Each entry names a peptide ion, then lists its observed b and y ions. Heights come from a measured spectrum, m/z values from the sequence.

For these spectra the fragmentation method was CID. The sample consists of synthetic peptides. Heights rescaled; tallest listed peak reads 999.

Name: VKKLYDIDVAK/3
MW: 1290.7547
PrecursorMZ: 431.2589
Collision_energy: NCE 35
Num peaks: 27
147.113 90 y1
218.150 80 y2
228.171 50 b2
235.178 10 b4++
273.168 40 y5++
316.710 40 b5++
317.218 320 y3
330.682 20 y6++
356.266 20 b3
374.224 190 b6++
412.213 90 y7++
468.755 10 y8++
469.350 40 b4
488.279 240 b8++
532.803 380 y9++
537.813 80 b9++
545.329 260 y5
573.332 140 b10++
596.850 999 y10++
632.413 50 b5
660.356 160 y6
747.440 60 b6
823.420 40 y7
860.524 20 b7
936.504 60 y8
975.551 20 b8
1064.599 10 y9

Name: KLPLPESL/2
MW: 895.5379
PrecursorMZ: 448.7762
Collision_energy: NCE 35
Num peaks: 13
132.102 70 y1
219.134 320 y2
242.186 490 b2
339.239 80 b3
348.177 60 y3
383.229 320 b7++
452.323 300 b4
549.376 50 b5
558.313 150 y5
655.366 999 y6
678.419 569 b6
765.451 589 b7
768.450 10 y7

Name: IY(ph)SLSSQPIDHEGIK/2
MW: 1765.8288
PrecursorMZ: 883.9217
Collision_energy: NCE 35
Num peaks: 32
317.218 40 y3
357.121 90 b2
444.153 170 b3
446.261 60 y4
454.745 20 y8++
557.237 90 b4
583.320 150 y5
605.807 10 y11++
644.269 80 b5
661.295 40 b11++
662.349 20 y12++
698.347 200 y6
705.865 170 y13++
725.816 20 b12++
731.301 30 b6
754.327 30 b13++
811.431 100 y7
827.380 190 y14++
859.360 210 b7
908.484 999 y8
956.412 20 b8
1036.542 60 y9
1069.497 40 b9
1123.574 290 y10
1184.523 50 b10
1210.606 360 y11
1321.582 50 b11
1323.690 140 y12
1410.722 80 y13
1450.625 90 b12
1507.646 30 b13
1620.731 100 b14

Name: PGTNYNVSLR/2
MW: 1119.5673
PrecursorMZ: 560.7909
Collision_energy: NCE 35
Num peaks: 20
175.119 123 y1
256.129 140 b3
288.203 123 y2
370.172 228 b4
375.235 736 y3
376.208 158 y6++
433.230 158 y7++
474.303 859 y4
483.754 123 y8++
512.265 140 y9++
533.235 946 b5
588.346 999 y5
647.278 88 b6
746.347 245 b7
751.410 754 y6
833.379 53 b8
865.453 473 y7
946.463 70 b9
966.500 403 y8
1023.522 508 y9

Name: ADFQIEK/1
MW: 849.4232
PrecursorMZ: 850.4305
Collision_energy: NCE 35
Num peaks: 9
276.155 150 y2
334.140 40 b3
389.239 160 y3
462.198 140 b4
517.298 30 y4
575.282 190 b5
664.366 999 y5
704.325 120 b6
779.393 10 y6

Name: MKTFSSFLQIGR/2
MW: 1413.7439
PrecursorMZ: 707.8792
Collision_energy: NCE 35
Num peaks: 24
232.140 75 y2
260.143 225 b2
345.224 75 y3
361.190 125 b3
415.199 50 b7++
473.283 200 y4
508.259 125 b4
578.311 75 y10++
586.367 250 y5
592.313 50 b10++
595.291 100 b5
620.823 25 b11++
642.359 200 y11++
682.323 175 b6
733.436 250 y6
820.468 325 y7
829.391 100 b7
907.500 500 y8
942.475 125 b8
1054.568 500 y9
1070.534 100 b9
1155.616 999 y10
1183.618 100 b10
1240.639 75 b11

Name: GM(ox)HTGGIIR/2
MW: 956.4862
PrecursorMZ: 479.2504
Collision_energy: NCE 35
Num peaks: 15
175.119 63 y1
205.064 48 b2
288.203 48 y2
342.123 63 b3
377.222 999 y7++
401.287 32 y3
443.171 206 b4
450.740 48 y8++
458.309 63 y4
500.192 16 b5
515.330 412 y5
616.378 365 y6
670.298 48 b7
753.437 317 y7
783.382 79 b8

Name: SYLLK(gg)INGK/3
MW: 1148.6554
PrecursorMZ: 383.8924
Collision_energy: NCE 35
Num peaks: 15
204.134 30 y2
251.103 280 b2
318.177 90 y3
337.203 220 y5++
360.208 60 b5++
364.187 140 b3
393.745 210 y6++
416.750 10 b6++
431.261 190 y4
450.287 999 y7++
473.771 10 b7++
477.271 70 b4
531.819 20 y8++
673.399 40 y5
719.409 10 b5

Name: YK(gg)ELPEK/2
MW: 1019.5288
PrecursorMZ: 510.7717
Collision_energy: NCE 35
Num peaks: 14
147.113 30 y1
243.650 60 y4++
276.155 40 y2
373.208 999 y3
406.208 280 b2
429.240 410 y6++
437.719 20 b6++
486.292 330 y4
535.251 180 b3
615.335 639 y5
648.335 629 b4
745.388 80 b5
857.473 100 y6
874.430 270 b6

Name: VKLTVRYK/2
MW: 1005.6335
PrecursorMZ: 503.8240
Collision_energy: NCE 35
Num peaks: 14
228.171 210 b2
310.176 30 y2
341.255 120 b3
390.242 70 y6++
430.771 30 b7++
442.302 30 b4
454.290 350 y7++
466.277 60 y3
541.371 10 b5
565.346 100 y4
666.393 400 y5
697.472 40 b6
779.477 999 y6
860.535 40 b7

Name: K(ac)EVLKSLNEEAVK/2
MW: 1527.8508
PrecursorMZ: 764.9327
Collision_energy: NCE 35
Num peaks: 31
246.181 40 y2
300.155 280 b2
317.218 90 y3
399.224 619 b3
445.235 50 y8++
446.261 120 y4
509.282 60 y9++
512.308 230 b4
542.306 20 b9++
565.824 30 y10++
575.304 60 y5
606.827 140 b10++
615.359 220 y11++
640.403 70 b5
642.346 210 b11++
679.880 60 y12++
689.346 170 y6
691.880 190 b12++
727.435 100 b6
802.430 160 y7
840.519 90 b7
889.463 999 y8
954.562 60 b8
1017.557 639 y9
1083.604 160 b9
1130.642 470 y10
1212.647 140 b10
1229.710 230 y11
1283.684 200 b11
1358.753 30 y12
1382.753 220 b12

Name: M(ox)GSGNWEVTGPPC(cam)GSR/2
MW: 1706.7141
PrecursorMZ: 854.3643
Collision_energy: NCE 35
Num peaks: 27
319.172 30 y3
463.161 40 b5
479.203 40 y4
576.256 90 y5
649.240 70 b6
673.309 869 y6
680.309 10 y12++
708.820 20 y13++
730.330 899 y7
752.336 30 y14++
778.282 130 b7
780.847 30 y15++
831.378 999 y8
877.351 170 b8
930.446 390 y9
978.399 220 b9
1035.420 220 b10
1059.489 310 y10
1132.473 30 b11
1229.526 20 b12
1245.568 170 y11
1359.611 40 y12
1389.556 50 b13
1416.632 50 y13
1446.578 10 b14
1533.610 30 b15
1560.686 20 y15

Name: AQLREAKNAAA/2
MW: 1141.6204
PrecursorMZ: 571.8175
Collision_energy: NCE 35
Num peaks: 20
200.103 90 b2
313.187 40 b3
346.172 30 y4
399.235 120 b7++
456.257 440 b8++
469.288 160 b4
472.270 50 y9++
474.267 130 y5
491.775 739 b9++
527.294 999 b10++
536.299 250 y10++
545.304 110 y6
598.331 170 b5
669.368 480 b6
674.347 10 y7
797.463 549 b7
830.448 30 y8
911.506 70 b8
943.532 40 y9
982.543 20 b9

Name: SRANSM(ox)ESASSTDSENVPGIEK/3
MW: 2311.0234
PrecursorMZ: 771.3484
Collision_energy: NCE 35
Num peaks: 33
258.630 10 b5++
276.155 20 y2
446.261 10 y4
475.703 10 b9++
519.219 20 b10++
543.314 619 y5
544.267 140 y10++
594.791 40 y11++
613.259 20 b12++
638.307 20 y12++
642.382 50 y6
663.288 20 b6
670.773 90 b13++
681.823 30 y13++
714.289 60 b14++
717.341 50 y14++
756.425 100 y7
760.857 20 y15++
835.832 60 b16++
885.468 999 y8
898.896 20 y17++
933.892 20 b18++
950.400 50 b9
962.403 20 b19++
972.500 50 y9
999.434 10 y19++
1018.945 180 b20++
1037.432 20 b10
1083.466 110 b21++
1087.527 50 y10
1124.464 10 b11
1188.574 20 y11
1275.606 10 y12